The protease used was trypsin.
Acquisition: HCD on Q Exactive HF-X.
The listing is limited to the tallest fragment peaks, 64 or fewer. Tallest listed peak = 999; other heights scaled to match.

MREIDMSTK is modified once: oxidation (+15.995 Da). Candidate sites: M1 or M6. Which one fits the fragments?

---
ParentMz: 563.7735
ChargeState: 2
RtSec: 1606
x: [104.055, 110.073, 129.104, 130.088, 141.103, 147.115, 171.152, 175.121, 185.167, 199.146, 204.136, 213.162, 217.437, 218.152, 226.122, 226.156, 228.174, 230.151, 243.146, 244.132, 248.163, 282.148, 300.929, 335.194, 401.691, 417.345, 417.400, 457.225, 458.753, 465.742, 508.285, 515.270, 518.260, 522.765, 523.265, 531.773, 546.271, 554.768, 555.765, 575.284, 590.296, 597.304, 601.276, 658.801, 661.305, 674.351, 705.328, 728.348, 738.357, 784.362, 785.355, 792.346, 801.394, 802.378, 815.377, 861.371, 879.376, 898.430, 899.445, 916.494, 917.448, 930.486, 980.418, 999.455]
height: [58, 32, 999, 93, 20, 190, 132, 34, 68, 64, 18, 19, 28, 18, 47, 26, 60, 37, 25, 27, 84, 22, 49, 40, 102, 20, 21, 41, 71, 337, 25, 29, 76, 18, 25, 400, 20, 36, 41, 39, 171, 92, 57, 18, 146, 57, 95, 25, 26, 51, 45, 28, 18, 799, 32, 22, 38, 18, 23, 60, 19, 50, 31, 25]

M1 carries the modification: M[Oxidation]REIDMSTK. There is a fit between b4+ at 546.271 and b5+ at 661.305 and M1, and none between b4+ at 546.271 and b5+ at 661.305 and M6.

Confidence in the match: 99%
Identified fragments: imm M = 104.055 | y1-H2O+ = 129.104 | y1-NH3+ = 130.088 | y1+ = 147.115 | y2-H2O+ = 230.151 | y2+ = 248.163 | y3+ = 335.194 | parent-CH4SO++ = 531.773 | b4+ = 546.271 | parent-H2O++ = 554.768 | b5-CH4SO+ = 597.304 | b5+ = 661.305 | b6-CH4SO+ = 728.348 | b6+ = 792.346 | b7-CH4SO+ = 815.377 | b7-H2O+ = 861.371 | b7+ = 879.376 | b8+ = 980.418